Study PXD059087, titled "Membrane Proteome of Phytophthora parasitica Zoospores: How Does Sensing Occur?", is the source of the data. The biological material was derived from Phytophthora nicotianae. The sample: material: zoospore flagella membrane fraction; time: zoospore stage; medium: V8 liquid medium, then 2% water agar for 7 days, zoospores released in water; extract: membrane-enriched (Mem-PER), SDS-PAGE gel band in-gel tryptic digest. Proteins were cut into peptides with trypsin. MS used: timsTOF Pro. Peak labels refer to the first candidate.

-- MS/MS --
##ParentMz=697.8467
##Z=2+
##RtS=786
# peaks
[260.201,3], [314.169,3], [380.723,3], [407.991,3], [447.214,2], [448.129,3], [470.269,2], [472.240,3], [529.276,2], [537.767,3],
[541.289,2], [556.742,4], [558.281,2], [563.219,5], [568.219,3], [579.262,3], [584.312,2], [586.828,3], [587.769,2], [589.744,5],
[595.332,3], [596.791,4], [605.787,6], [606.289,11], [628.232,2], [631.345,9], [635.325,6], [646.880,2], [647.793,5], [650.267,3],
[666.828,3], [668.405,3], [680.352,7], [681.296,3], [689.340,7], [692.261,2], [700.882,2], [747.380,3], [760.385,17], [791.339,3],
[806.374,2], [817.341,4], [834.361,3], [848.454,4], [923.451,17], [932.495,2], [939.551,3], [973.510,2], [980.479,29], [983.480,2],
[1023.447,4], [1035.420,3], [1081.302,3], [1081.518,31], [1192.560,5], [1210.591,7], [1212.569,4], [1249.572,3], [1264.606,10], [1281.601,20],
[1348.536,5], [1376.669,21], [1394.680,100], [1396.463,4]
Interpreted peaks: 260.20 y2 +IK; 631.35 y5 +EQN; 760.39 y6 +E; 923.45 y7 +Y; 980.48 y8 +G; 1081.52 y9 +T; 605.79 y10++ +E; 1281.60 y11 +A; 314.17 b3 +IAE; 472.24 b5 +TG; 1192.56 y10-H2O; 689.34 prec-NH3++; 1394.68 prec
Proposed peptide: IAETGYEEQNIK
ID confidence: 0.99
PTMs: none
Elemental formula: C60H95N15O23
Monoisotopic mass: 1393.6725 Da
Mass error: +4.5 ppm